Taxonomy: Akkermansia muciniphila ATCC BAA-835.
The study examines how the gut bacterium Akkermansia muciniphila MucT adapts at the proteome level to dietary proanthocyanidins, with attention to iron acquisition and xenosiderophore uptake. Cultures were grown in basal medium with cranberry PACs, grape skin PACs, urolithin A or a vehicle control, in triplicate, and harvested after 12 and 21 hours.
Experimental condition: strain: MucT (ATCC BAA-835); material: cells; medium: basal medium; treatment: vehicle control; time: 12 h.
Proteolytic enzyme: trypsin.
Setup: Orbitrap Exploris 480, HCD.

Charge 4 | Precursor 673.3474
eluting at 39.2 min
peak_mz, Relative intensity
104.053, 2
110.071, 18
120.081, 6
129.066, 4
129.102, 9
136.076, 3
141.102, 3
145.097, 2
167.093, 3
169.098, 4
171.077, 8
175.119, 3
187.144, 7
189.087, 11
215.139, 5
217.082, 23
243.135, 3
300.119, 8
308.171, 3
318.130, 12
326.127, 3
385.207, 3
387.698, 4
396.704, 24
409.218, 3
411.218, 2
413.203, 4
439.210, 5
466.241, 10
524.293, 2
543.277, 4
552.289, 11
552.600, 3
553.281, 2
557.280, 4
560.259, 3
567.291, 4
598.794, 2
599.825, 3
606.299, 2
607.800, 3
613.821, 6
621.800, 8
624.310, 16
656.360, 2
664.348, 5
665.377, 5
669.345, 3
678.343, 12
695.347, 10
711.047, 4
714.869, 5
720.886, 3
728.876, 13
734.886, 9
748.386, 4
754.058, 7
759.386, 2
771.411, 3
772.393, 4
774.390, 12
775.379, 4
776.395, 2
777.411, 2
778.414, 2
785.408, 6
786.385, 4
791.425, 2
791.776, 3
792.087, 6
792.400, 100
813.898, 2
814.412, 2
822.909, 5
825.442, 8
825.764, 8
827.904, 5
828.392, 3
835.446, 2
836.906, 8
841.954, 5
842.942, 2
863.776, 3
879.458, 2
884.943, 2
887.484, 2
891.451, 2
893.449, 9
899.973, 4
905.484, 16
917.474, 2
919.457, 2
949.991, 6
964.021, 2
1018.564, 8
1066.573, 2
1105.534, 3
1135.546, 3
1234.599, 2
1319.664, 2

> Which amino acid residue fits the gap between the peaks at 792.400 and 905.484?
With a residue mass of 113.084, leucine or isoleucine (L/I) matches the gap of 113.084.

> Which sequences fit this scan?
TDTLEGFKENVIMGHLIPAGTGFSR
Confidence: high, 99%

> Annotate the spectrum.
175.119 -> y1, 409.218 -> y3, 466.241 -> y4, 567.291 -> y5, 624.310 -> y6, 695.347 -> y7, 792.400 -> y8, 396.704 -> y8^2, 905.484 -> y9, 1018.564 -> y10, 778.414 -> y15^2, 835.446 -> y16^2, 899.973 -> y17^2, 964.021 -> y18^2, 711.047 -> y20^3, 754.058 -> y21^3, 825.442 -> y23^3, 863.776 -> y24^3, 217.082 -> b2, 318.130 -> b3, 560.259 -> b5, 1135.546 -> b10, 1234.599 -> b11, 836.906 -> b15^2, 893.449 -> b16^2, 949.991 -> b17^2, 606.299 -> y6-18, 774.390 -> y8-18, 775.379 -> y8-17, 387.698 -> y8-18^2, 887.484 -> y9-18, 891.451 -> y17-17^2, 300.119 -> b3-18, 413.203 -> b4-18, 827.904 -> b15-18^2, 828.392 -> b15-17^2, 884.943 -> b16-17^2, 189.087 -> a2, 129.066 -> internal AG, 141.102 -> internal PA-28, 169.098 -> internal PA, 187.144 -> internal TL-28, 215.139 -> internal TL, 243.135 -> internal LE, 308.171 -> internal GHL, 326.127 -> internal MGH, 439.210 -> internal IMGH, 104.053 -> immonium M, 110.071 -> immonium H, 120.081 -> immonium F

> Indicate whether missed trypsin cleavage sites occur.
1 skipped, after K8.

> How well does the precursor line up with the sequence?
The computed m/z is 673.3456; the error is therefore +2.6 ppm.

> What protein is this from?
DNA-directed RNA polymerase subunit beta' (rpoC, B2UQY1), residues 1332 to 1356.

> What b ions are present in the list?
b2, b3, b5, b10, b11, b15, b16 and b17.